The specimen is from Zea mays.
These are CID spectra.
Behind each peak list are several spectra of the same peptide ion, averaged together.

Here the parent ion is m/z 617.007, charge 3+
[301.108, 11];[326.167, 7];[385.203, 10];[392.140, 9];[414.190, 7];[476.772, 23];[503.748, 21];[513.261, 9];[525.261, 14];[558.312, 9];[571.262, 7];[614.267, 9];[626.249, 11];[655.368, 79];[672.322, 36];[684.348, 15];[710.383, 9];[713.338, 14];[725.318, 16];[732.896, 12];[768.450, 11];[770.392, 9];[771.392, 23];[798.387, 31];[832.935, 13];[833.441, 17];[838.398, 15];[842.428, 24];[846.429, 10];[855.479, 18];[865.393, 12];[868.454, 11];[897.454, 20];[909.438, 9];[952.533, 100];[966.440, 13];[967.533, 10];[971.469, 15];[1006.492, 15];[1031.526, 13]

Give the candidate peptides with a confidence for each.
{"IAAELGENVPSLPEGKPK": 0.99}

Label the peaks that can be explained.
y9 952.533
y6 655.368
b8 798.387
y9 2+ 476.772
b9 897.454
y8 855.479
y16 2+ iso1 833.441
b7 684.348
y16 2+ 832.935
y14 2+ 732.896
y17 2+ 868.454
GEN internal 301.108
y7 768.450
b4 385.203
y5 558.312
a8 770.392
LGEN internal 414.190

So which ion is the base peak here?
The peak at m/z 952.533 belongs to y9, i.e. the last 9 residues (PSLPEGKPK), charge 1+.